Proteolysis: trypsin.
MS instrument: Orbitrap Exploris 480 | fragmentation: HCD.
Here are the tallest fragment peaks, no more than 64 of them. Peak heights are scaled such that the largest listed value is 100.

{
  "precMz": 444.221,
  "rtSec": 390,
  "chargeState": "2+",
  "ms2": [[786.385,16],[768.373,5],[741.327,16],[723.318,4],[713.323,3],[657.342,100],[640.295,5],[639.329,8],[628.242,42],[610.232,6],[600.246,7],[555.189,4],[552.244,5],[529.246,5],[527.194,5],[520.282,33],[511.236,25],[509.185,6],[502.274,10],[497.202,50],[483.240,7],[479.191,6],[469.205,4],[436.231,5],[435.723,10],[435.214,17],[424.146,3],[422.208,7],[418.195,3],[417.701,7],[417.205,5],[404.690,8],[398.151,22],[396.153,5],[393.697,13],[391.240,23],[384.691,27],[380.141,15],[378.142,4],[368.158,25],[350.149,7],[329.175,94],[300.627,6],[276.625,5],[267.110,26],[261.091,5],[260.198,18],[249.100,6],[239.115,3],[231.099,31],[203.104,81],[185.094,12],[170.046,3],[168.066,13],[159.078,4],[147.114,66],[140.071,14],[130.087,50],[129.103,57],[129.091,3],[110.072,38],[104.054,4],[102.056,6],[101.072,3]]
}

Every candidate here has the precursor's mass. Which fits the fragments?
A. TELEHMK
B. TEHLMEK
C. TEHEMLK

TEHEMLK, labeled C. Matching the b and y ions to the spectrum gives 7 for A, 9 for B and 13 for C.

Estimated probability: 0.99
Peak annotations: y1 +K (147.114) | y2 +L (260.198) | y3 +M (391.240) | y4 +E (520.282) | y5 +H (657.342) | y5++ (329.175) | y6 +E (786.385) | y6++ (393.697) | b2 +TE (231.099) | b3 +H (368.158) | b4 +E (497.202) | b5 +M (628.242) | b6 +L (741.327) | y1-H2O (129.103) | y1-NH3 (130.087) | y4-H2O (502.274) | y5-H2O (639.329) | y6-H2O (768.373) | y6-H2O++ (384.691) | b3-H2O (350.149) | b4-H2O (479.191) | b5-H2O (610.232) | b6-H2O (723.318) | a2 (203.104) | a4 (469.205) | a5 (600.246) | precursor-H2O++ (435.214) | int. EH-CO (239.115) | int. EH-H2O (249.100) | int. EM (261.091) | int. EH (267.110) | int. EHE-H2O (378.142) | int. HEM-H2O (380.141) | int. EHE (396.153) | int. HEM (398.151) | int. HEML (511.236) | int. EHEM (527.194) | imm. E (102.056) | imm. M (104.054) | imm. H (110.072)